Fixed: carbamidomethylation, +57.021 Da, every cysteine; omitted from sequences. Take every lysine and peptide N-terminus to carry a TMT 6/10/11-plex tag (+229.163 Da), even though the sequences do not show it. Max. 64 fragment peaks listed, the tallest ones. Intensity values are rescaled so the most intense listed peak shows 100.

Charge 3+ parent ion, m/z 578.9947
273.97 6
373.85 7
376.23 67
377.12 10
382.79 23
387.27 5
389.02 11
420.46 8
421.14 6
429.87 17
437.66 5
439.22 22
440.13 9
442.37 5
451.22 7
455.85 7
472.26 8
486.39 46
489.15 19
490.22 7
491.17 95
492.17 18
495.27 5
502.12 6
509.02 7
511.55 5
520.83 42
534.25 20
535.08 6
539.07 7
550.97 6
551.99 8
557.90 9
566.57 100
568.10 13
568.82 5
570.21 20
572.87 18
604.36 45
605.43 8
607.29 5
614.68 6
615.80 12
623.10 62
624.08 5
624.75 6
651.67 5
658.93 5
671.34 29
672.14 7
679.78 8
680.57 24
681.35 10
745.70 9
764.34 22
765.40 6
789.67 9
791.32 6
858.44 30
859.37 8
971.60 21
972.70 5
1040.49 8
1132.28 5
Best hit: LEDASILCLDK
Assignment confidence: 0.99
Mods: only the fixed ones | Calculated monoisotopic mass: 1733.9639 Da | Precursor mass error: -0.9 ppm | Share of listed intensity explained: 64% | Protein: Guanylate cyclase soluble subunit alpha-1 (GUCY1A1, Q02108) | Location: 185-195 | Organism: Homo sapiens | Stretches of unproven order: L1-E2, D3-I6
Labelled peaks: y1 = 376.23 | y1 13C = 377.12 | y4²⁺ = 382.79 | b6²⁺ = 429.87 | y5²⁺ = 439.22 | b2 = 472.26 | b7²⁺ = 486.39 | y2 = 491.17 | y2 13C = 492.17 | b8²⁺ = 566.57 | y3 = 604.36 | y3 13C = 605.43 | b9²⁺ = 623.10 | b10-H2O²⁺ = 671.34 | b10²⁺ = 680.57 | y4 = 764.34 | y4 13C = 765.40 | b6 = 858.44 | b6 13C = 859.37 | b7 = 971.60 | b7 13C = 972.70

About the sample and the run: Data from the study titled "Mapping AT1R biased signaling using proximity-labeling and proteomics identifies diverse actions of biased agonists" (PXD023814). Species of origin: Homo sapiens. Conditions of this sample: material: cells (streptavidin-enriched proximity-labeled proteins); genotype: doxycycline-inducible AT1R-APEX overexpression; extract: biotin-streptavidin enrichment; method: TMT multiplexed labeling, Orbitrap. Digested with trypsin. MS/MS fragmentation: CID. MS2 resolution: low (0.5 m/z tolerance).